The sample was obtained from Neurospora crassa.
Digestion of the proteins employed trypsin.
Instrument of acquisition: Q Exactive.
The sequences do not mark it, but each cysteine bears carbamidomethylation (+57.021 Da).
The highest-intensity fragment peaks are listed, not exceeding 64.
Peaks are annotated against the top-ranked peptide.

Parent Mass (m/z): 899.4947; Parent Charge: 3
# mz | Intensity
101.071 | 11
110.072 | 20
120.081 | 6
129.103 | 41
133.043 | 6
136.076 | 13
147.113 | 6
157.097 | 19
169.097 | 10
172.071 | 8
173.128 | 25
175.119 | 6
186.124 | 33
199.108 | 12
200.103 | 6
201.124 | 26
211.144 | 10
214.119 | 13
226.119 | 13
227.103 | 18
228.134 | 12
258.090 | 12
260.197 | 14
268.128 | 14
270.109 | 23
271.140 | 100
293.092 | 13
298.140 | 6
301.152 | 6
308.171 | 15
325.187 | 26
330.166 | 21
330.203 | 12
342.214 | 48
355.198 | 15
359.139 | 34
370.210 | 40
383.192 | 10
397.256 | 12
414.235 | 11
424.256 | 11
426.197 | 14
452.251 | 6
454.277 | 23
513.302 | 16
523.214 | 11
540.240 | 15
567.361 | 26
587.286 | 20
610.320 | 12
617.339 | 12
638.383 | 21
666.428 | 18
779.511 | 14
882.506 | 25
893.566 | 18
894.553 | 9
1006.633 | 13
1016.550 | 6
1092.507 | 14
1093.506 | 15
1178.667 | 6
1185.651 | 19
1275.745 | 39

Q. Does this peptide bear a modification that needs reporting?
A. No, none.

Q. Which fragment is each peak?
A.
y(1) +K 147.113
y(2) +L 260.197
y(3) +H 397.256
y(4) +G 454.277
y(5) +L 567.361
y(6) +V 666.428
y(7) +I 779.511
y(8) +N 893.566
y(9) +I 1006.633
y(12) +PGD 1275.745
y(12)++ 638.383
b(2) +VG 157.097
b(3) +N 271.140
b(4) +V 370.210
b(9) 882.506
b(5)-NH3 452.251
a(2) 129.103
a(4) 342.214
GN internal 172.071
GK internal 186.124
PE-CO internal 199.108
AQ internal 200.103
IP internal 211.144
NV internal 214.119
PE internal 227.103
IN internal 228.134
PGD internal 270.109
PEA internal 298.140
DGK internal 301.152
LGH internal 308.171
PGDI internal 383.192
DGKI internal 414.235
PEAQ internal 426.197
PEAQN internal 540.240
PGDINI internal 610.320
immonium Q 101.071
immonium H 110.072

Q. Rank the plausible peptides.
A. VGNVVDGKIPEAQNPGDINIVLGHLK 0.99

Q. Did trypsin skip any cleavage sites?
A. Missed sites: 1, after K8.

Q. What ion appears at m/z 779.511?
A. The identity of the m/z 779.511 peak is y(7): the last 7 residues (IVLGHLK), charge 1+.

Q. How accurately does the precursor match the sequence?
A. We calculate m/z 899.4958, so the error is -1.3 ppm.